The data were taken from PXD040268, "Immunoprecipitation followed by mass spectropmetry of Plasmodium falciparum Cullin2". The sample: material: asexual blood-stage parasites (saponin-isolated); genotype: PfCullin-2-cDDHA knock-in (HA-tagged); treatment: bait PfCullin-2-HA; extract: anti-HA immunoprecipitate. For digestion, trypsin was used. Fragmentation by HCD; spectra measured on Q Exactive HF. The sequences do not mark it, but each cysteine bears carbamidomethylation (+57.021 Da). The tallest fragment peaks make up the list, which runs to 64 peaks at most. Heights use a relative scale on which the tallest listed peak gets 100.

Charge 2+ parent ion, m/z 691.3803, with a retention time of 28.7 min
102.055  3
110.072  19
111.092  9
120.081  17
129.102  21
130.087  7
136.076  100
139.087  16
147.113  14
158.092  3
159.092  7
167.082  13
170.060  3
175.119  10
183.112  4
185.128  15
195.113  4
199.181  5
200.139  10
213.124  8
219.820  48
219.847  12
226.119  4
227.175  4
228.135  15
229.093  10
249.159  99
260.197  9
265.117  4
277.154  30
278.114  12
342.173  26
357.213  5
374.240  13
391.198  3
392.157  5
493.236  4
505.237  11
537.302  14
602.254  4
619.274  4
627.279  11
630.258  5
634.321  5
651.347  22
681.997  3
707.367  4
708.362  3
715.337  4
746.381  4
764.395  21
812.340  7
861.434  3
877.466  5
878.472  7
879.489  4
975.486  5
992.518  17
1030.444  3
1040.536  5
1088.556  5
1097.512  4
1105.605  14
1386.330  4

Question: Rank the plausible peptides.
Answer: YIINNINYNLK
Match probability: 0.99

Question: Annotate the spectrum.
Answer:
  129.102 y1-H2O+
  130.087 y1-NH3+
  136.076 imm(Y)
  147.113 y1+
  199.181 int(II-CO)
  200.139 int(IN-CO)
  227.175 int(II)
  228.135 int(IN)
  229.093 int(NN)
  249.159 a2+
  260.197 y2+
  277.154 b2+
  278.114 int(NY)
  357.213 y3-NH3+
  374.240 y3+
  391.198 int(INY)
  392.157 int(NYN)
  505.237 int(NINY)
  537.302 y4+
  634.321 y5-NH3+
  651.347 y5+
  878.472 y7+
  975.486 y8-NH3+
  992.518 y8+
  1105.605 y9+

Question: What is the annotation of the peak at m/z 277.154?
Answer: It is b2+ at m/z 277.154: the first 2 residues (YI), charge 1+.

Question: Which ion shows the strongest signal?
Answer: The peak at m/z 136.076 is assigned to imm(Y), which represents the immonium ion of tyrosine.

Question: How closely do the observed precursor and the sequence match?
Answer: Referenced to the computed m/z of 691.3774, the error is +4.3 ppm.